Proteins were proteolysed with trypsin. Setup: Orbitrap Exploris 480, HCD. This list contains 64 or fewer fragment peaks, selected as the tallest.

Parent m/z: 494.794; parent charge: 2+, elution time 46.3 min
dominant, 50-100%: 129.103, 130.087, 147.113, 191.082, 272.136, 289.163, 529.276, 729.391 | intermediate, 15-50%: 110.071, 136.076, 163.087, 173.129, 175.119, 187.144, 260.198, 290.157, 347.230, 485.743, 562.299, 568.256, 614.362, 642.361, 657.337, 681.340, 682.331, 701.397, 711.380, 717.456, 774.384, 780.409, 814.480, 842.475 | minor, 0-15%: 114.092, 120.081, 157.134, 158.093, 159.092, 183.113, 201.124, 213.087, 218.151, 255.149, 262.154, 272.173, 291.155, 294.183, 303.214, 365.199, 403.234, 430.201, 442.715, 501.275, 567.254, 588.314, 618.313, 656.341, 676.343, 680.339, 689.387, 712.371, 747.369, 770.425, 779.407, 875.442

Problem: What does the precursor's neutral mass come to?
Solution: 987.573 Da [(m/z − 1.00728) × 2].

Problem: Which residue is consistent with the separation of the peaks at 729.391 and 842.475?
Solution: With a residue mass of 113.084, leucine or isoleucine (L/I) matches the gap of 113.084.

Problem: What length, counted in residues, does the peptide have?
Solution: 9 amino acid residues.

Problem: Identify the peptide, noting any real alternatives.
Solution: RDGTVISLK
Certainty: confident, 99%
Next best: nothing close

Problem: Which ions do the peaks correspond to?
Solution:
ion	m/z
y1 +K	147.113
y2 +L	260.198
y3 +S	347.230
y7	717.456
b2 +RD	272.136
b4 +GT	430.201
b5 +V	529.276
b6 +I	642.361
b7 +S	729.391
b7++	365.199
b8 +L	842.475
y1-H2O	129.103
y1-NH3	130.087
b7-H2O	711.380
b7-NH3	712.371
a6	614.362
a7	701.397
a8	814.480

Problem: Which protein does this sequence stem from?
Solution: Sex-specific storage-protein 1 (SP1, P09179), residues 356 to 364 (not unique: other genes encoding it, 1).